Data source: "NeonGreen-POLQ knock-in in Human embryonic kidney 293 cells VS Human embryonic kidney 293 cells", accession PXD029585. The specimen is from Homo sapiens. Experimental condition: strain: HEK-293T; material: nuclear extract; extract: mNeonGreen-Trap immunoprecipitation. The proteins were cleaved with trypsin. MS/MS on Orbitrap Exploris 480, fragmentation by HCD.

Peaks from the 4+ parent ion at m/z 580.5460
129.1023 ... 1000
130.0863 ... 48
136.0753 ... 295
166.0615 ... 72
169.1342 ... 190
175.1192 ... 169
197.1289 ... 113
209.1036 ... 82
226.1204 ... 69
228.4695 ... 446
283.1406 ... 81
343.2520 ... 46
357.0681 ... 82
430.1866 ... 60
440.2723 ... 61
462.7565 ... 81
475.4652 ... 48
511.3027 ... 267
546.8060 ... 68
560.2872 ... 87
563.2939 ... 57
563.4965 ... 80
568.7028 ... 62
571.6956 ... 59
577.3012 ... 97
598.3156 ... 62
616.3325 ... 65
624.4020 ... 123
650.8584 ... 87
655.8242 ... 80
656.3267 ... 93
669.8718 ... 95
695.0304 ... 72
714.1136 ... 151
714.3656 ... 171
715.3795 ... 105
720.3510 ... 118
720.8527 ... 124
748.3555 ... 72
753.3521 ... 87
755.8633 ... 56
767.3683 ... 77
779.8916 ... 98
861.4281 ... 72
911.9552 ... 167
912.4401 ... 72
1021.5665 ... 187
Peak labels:
- y1-H2O, 129.1023
- y1-NH3, 130.0863
- Imm-Y, 136.0753
- b3-H2O, 283.1406
- y3, 440.2723
- y7^2+, 462.7565
- y4, 511.3027
- y9^2+, 546.8060
- b6, 598.3156
- y5, 624.4020
- y11^2+, 650.8584
- y12^2+, 715.3795
- y13^2+, 779.8916
- y14^2+, 861.4281
- y15^2+, 911.9552
- y8, 1021.5665
Call: GDKPVTYEEAHAPHYIAHRK (very high, 99%)
Mods: none
Chemical formula: C104H155N31O30
Calculated monoisotopic mass: 2318.1556 Da
Mass error: -0.3 ppm
Protein match: Small ribosomal subunit protein uS3m (MRPS24, Q96EL2)
Protein positions: 47-66
Organism: Homo sapiens
Precursor neutral mass: 2318.155 Da
Order not fixed by the main ion series: G1-V5, A10-H11, H14-Y15, H18-K20